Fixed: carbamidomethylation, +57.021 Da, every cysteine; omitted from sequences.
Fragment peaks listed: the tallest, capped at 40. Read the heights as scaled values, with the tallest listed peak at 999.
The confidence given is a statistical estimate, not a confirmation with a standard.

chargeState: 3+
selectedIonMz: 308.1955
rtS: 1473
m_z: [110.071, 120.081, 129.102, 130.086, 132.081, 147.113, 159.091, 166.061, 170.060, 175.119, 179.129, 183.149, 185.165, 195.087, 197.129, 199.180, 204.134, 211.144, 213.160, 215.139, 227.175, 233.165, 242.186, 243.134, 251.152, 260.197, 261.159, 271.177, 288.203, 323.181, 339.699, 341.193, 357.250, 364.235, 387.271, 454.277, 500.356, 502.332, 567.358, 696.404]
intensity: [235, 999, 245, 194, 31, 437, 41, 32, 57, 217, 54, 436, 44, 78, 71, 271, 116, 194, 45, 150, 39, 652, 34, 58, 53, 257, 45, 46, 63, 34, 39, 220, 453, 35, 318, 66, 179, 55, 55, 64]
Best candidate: LIELIHGK
Confidence in the match: 99%
Monoisotopic mass: 921.5648 Da
Precursor mass error: -0.1 ppm
Intensity explained: 31%
Bond coverage: 6 of 7
Protein match: Probable helicase senataxin (SETX, Q7Z333)
Position in protein: 1519-1526
Organism: Homo sapiens
Precursor neutral mass: 921.565 Da
Stretches of unproven order: none
Annotation: {"147.113": "y1+", "199.180": "a2+", "129.102": "y1-H2O+", "110.071": "imm. H", "341.193": "y3+", "130.086": "y1-NH3+", "204.134": "y2+", "454.277": "y4+", "696.404": "y6+", "567.358": "y5+", "227.175": "b2+", "339.699": "y6-H2O++", "364.235": "internal-LIH", "323.181": "y3-H2O+"}

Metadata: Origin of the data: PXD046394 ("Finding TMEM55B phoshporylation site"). The origin of the sample is Homo sapiens. Sample details: strain: U2OS; material: cells; genotype: TMEM55B wild type-GFP expression (adenovirus); extract: GFP pull-down, gel band, chymotrypsin digest. Note that the data were acquired on Orbitrap Fusion Lumos with HCD fragmentation.